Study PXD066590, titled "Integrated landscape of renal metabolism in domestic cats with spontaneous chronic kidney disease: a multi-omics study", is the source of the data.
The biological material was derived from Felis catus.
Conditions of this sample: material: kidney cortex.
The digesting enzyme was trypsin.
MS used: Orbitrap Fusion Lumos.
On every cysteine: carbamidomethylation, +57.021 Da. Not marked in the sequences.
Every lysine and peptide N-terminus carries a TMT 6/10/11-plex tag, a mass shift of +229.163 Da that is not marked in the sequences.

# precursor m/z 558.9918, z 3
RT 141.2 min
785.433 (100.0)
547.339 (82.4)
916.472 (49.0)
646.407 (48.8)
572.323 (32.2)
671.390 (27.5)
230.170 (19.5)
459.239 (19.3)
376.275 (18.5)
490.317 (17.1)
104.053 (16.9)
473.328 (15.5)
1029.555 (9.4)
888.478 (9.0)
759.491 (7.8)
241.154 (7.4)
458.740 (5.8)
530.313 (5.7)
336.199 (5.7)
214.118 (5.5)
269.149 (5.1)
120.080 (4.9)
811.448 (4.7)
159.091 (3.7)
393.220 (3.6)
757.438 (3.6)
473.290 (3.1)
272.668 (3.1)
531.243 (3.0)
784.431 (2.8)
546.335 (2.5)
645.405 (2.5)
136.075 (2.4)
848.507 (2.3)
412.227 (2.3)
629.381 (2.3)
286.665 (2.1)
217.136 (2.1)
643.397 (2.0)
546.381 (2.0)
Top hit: NDIVNMLVGNK
ID confidence: high
Mods: only the fixed ones
Chemical formula: C67[13C]8H129N17[15N]2O21S
Calculated monoisotopic mass: 1673.9540 Da
Mass error: -0.3 ppm
Matched intensity: 85%
Bond coverage: 9 of 10
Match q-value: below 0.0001
Protein match: Ras-related protein Rab-18 (RAB18, A0ABI7XQJ9)
Position in protein: 113-123
Species: Felis catus
Residues whose order the peaks leave open: N1-D2
Ions assigned: 376.275 [y1+], 490.317 [y2+], 547.339 [y3+], 646.407 [y4+], 759.491 [y5+], 459.239 [b2+], 572.323 [b3+], 671.390 [b4+], 785.433 [b5+], 916.472 [b6+], 1029.555 [b7+], 473.290 [y2-NH3+], 530.313 [y3-NH3+], 629.381 [y4-NH3+], 643.397 [a4+], 757.438 [a5+], 888.478 [a6+], 214.118 [internal-VN], 104.053 [M immonium], 230.170 [cleaved tag]